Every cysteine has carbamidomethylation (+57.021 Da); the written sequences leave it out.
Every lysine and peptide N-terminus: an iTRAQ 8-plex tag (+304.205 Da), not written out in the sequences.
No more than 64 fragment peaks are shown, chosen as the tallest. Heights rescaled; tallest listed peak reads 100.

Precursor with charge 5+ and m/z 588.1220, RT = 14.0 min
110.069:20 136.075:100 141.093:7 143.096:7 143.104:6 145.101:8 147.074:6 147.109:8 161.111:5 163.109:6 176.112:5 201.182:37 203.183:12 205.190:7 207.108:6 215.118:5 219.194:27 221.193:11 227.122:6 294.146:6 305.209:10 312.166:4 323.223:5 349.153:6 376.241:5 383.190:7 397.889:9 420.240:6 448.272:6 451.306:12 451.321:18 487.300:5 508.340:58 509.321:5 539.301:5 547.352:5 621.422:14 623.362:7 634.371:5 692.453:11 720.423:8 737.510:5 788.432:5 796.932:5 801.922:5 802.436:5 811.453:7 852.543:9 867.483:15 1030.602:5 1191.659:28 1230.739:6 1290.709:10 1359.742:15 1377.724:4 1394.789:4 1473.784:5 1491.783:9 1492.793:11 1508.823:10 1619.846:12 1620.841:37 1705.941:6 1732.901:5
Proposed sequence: KDHSDVSNQLYANYAIGK via the M+1 peak - moderate or KDHSDVSN(deam)QLYANYAIGK - very low or KDHSDVSNQ(deam)LYANYAIGK - very low or KDHSDVSNQLYAN(deam)YAIGK - very low
Neutral mass: 2935.574 Da (M+1 peak)
Annotated peaks, assuming the first: 110.069 [imm(H)] | 136.075 [imm(Y)] | 305.209 [cleaved tag] | 397.889 [b5+++] | 451.321 [y1] | 508.340 [y2] | 621.422 [y3] | 692.453 [y4] | 737.510 [b1] | 801.922 [b9-NH3++] | 852.543 [b2] | 1191.659 [b5] | 1290.709 [b6] | 1359.742 [b7-H2O] | 1473.784 [b8-H2O] | 1491.783 [b8] | 1492.793 [b8 isotope] | 1619.846 [b9] | 1620.841 [b9 isotope]

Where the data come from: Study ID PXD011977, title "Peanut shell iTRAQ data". Biological source: Arachis hypogaea. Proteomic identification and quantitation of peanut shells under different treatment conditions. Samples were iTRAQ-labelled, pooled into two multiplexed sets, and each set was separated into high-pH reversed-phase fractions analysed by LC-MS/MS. The sample: run type: fraction series; material: shell; extract: high-pH reversed-phase peptide fraction; itraq channels: mixed treatment conditions. The protease here was trypsin. Which instrument? TripleTOF 5600.